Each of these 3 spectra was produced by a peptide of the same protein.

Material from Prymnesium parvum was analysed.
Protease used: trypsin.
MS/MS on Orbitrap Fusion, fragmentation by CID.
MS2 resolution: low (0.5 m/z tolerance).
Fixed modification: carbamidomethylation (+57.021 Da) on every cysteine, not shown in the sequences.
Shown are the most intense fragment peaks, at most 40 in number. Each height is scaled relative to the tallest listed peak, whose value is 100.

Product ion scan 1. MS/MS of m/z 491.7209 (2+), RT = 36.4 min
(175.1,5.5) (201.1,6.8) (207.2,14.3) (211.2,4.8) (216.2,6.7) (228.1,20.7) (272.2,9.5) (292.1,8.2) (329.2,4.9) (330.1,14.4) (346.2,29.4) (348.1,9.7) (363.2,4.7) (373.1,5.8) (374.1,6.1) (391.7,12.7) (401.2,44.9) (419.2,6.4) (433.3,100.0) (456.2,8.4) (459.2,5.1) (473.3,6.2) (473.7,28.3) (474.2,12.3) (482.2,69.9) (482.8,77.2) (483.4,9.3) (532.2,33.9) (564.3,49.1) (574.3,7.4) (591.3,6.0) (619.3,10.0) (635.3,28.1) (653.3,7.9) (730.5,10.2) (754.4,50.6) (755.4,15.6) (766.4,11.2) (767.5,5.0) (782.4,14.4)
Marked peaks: 175.1 y1 +R, 346.2 y3 +GN, 433.3 y4 +S, 564.3 y5 +M, 635.3 y6 +A, 782.4 y7 +F, 391.7 y7++, 201.1 b2 +EA, 348.1 b3 +F, 419.2 b4 +A, 272.2 y2-NH3, 329.2 y3-NH3, 330.1 b3-H2O, 401.2 b4-H2O, 532.2 b5-H2O, 619.3 b6-H2O, 482.8 precursor-H2O++
Interpretation: EAFAMSGNR
Match confidence: 0.99

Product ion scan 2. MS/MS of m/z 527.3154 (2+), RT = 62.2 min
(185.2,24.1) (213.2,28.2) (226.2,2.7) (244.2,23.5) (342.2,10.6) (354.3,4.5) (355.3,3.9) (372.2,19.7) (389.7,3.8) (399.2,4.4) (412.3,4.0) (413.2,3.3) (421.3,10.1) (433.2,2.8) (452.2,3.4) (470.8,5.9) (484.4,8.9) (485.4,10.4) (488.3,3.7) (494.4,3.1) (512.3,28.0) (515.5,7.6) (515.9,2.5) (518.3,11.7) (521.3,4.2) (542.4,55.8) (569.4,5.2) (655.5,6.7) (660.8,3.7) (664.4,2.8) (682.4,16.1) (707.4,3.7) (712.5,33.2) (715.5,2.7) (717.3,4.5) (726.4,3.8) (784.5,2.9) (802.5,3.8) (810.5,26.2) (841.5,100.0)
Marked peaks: 244.2 y2 +PK, 372.2 y3 +Q, 485.4 y4 +L, 542.4 y5 +G, 655.5 y6 +L, 712.5 y7 +G, 841.5 y8 +E, 421.3 y8++, 213.2 b2 +LV, 342.2 b3 +E, 399.2 b4 +G, 512.3 b5 +L, 569.4 b6 +G, 682.4 b7 +L, 810.5 b8 +Q, 226.2 y2-H2O, 354.3 y3-H2O, 494.4 b5-H2O, 664.4 b7-H2O, 185.2 a2, 484.4 a5, 518.3 precursor-H2O++
Interpretation: LVEGLGLQPK
Match confidence: 0.99

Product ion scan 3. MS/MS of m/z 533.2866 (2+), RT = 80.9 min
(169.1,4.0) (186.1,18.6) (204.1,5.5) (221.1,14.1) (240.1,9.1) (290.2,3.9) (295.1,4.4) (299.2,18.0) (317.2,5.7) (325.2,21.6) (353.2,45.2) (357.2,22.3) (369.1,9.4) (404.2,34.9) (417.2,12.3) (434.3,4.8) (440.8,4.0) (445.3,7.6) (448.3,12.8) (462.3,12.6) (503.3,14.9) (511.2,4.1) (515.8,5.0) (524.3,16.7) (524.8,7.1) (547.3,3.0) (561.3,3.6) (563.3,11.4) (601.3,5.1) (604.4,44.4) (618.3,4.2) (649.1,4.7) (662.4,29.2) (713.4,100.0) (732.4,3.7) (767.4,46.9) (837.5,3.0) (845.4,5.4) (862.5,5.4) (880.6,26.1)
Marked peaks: 204.1 y2 +GK, 317.2 y3 +L, 448.3 y4 +M, 547.3 y5 +V, 604.4 y6 +G, 767.4 y7 +Y, 880.6 y8 +L, 440.8 y8++, 186.1 b2 +AN, 299.2 b3 +L, 462.3 b4 +Y, 618.3 b6 +GV, 862.5 b8 +ML, 169.1 b2-NH3, 445.3 b4-NH3, 601.3 b6-NH3, 732.4 b7-NH3, 845.4 b8-NH3, 434.3 a4, 524.3 precursor-H2O++
Interpretation: ANLYGVMLGK
Match confidence: 0.99

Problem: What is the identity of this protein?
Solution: Phospholipase B-like (AB1Y20_002655, A0AB34J9S3).

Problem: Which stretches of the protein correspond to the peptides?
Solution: LVEGLGLQPK (49-58), EAFAMSGNR (159-167), ANLYGVMLGK (269-278).

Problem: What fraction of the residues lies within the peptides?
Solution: Out of 307 residues, 29; that is 9%.